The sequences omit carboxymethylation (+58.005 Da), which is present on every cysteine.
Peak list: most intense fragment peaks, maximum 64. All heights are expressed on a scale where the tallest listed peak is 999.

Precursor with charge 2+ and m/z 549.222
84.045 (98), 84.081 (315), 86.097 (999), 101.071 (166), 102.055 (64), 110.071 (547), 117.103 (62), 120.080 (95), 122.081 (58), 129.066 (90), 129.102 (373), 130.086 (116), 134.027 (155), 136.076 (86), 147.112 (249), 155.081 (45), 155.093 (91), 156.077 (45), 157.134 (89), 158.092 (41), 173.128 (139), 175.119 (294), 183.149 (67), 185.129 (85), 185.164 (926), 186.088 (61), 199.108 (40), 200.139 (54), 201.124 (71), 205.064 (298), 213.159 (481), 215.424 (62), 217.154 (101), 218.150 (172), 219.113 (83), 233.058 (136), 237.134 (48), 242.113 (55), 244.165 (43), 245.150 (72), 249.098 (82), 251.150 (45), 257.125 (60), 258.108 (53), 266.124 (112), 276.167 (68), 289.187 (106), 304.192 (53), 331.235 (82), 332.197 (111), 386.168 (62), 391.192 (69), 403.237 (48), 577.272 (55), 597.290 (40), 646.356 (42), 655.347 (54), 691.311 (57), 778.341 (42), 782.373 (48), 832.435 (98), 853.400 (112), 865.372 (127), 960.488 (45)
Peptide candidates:
- CASSNWSER | 0.90
Share of listed intensity explained: 16%
Cleavages seen: 6 of 8
Matched peaks:
84.045 98 imm E-H2O
84.081 315 unknown
86.097 999 unknown
101.071 166 unknown
102.055 64 imm E
110.071 547 unknown
117.103 62 unknown
120.080 95 unknown
122.081 58 unknown
129.066 90 unknown
129.102 373 unknown
130.086 116 unknown
134.027 155 a1
136.076 86 unknown
147.112 249 unknown
155.081 45 unknown
155.093 91 unknown
156.077 45 unknown
157.134 89 unknown
158.092 41 y1-NH3
173.128 139 unknown
175.119 294 y1
183.149 67 unknown
185.129 85 unknown
185.164 926 unknown
186.088 61 unknown
199.108 40 unknown
200.139 54 unknown
201.124 71 unknown
205.064 298 a2
213.159 481 unknown
215.424 62 unknown
217.154 101 unknown
218.150 172 unknown
219.113 83 unknown
233.058 136 b2
237.134 48 unknown
242.113 55 unknown
244.165 43 unknown
245.150 72 unknown
249.098 82 unknown
251.150 45 unknown
257.125 60 unknown
258.108 53 unknown
266.124 112 unknown
276.167 68 unknown
289.187 106 unknown
304.192 53 unknown
331.235 82 unknown
332.197 111 unknown
386.168 62 unknown
391.192 69 y3
403.237 48 unknown
577.272 55 y4
597.290 40 unknown
646.356 42 unknown
655.347 54 unknown
691.311 57 y5
778.341 42 y6
782.373 48 unknown
832.435 98 unknown
853.400 112 unknown
865.372 127 y7
960.488 45 unknown

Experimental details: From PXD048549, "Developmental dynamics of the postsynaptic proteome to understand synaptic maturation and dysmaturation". Species listed for the study: Callithrix jacchus and Mus musculus. Conditions of this sample: health: normal; time: adult; extract: postsynaptic density fraction. The digest was prepared with trypsin. Acquired on Q Exactive HF-X with HCD.